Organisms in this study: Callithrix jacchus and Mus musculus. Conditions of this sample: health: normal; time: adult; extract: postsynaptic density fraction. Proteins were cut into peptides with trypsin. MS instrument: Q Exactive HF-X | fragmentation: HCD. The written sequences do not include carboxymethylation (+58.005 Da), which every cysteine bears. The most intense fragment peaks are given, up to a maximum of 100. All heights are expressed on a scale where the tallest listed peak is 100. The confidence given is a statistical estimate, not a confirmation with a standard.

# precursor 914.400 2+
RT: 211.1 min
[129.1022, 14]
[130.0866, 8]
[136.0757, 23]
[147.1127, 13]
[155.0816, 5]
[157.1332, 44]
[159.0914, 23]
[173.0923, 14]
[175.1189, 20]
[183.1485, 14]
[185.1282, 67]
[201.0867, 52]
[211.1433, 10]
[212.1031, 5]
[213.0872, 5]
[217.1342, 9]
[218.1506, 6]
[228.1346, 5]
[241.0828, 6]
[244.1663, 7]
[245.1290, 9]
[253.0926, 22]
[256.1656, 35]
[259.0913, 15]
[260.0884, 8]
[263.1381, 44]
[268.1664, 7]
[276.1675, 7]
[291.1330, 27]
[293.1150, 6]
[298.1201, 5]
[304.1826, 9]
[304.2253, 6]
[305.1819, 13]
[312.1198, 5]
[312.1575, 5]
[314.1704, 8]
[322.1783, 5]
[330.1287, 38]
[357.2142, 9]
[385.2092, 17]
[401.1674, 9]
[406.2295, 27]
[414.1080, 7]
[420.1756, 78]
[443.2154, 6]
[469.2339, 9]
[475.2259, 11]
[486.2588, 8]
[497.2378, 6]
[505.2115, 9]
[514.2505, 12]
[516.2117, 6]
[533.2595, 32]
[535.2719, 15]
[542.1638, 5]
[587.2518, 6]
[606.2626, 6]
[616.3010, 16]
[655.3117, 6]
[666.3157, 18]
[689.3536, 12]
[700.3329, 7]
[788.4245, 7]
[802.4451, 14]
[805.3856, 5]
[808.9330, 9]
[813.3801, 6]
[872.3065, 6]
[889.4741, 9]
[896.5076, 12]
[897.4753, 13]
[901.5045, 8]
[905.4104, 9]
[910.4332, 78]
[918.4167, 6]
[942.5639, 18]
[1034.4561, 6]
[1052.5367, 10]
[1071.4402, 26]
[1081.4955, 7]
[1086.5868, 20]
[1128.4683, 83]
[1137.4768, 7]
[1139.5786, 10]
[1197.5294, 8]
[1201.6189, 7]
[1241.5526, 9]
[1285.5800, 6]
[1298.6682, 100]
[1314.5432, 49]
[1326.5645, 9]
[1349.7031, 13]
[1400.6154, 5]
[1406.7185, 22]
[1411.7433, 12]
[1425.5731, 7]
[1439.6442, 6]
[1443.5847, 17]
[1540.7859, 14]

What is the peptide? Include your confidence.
{"ALAEEWGCPFMETSAK": 0.99}

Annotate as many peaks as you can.
129.1022 y1-H2O, 130.0866 y1-NH3, 147.1127 y1, 157.1332 a2, 159.0914 imm. W, 185.1282 b2, 218.1506 y2, 256.1656 b3, 305.1819 y3, 312.1198 internal AEE-H2O, 314.1704 internal LAE, 330.1287 internal AEE, 357.2142 a4, 385.2092 b4, 406.2295 y4, 443.2154 internal LAEE, 486.2588 a5, 505.2115 internal PFME, 514.2505 b5, 516.2117 internal AEEW, 535.2719 y5, 606.2626 internal PFMET, 666.3157 y6, 700.3329 b6, 813.3801 y7, 910.4332 y8, 1071.4402 y9, 1128.4683 y10, 1314.5432 y11, 1425.5731 y12-H2O, 1443.5847 y12